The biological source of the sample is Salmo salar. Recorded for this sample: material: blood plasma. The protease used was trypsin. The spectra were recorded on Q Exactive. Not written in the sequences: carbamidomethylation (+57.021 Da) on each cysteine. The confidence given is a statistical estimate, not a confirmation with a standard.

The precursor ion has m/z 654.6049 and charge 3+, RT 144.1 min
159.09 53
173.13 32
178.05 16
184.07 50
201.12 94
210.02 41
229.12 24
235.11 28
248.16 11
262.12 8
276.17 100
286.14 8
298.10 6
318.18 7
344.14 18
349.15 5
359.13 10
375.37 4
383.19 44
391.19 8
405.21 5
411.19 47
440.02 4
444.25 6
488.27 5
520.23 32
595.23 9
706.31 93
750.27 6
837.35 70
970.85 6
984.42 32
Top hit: DIDFEDGWFMWEDTR
Estimated probability: 0.99
Modified residues: none
Molecular formula: C89H116N20O29S
Precursor error: -0.5 ppm
Intensity explained: 60%
Backbone bonds with an ion: 8 of 14
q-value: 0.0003
Fragment annotation:
immonium W: 159.09
a2: 201.12
b2: 229.12
y2: 276.17
b3: 344.14
int DGW: 359.13
y3: 391.19
y4: 520.23
y5: 706.31
y6: 837.35
y7: 984.42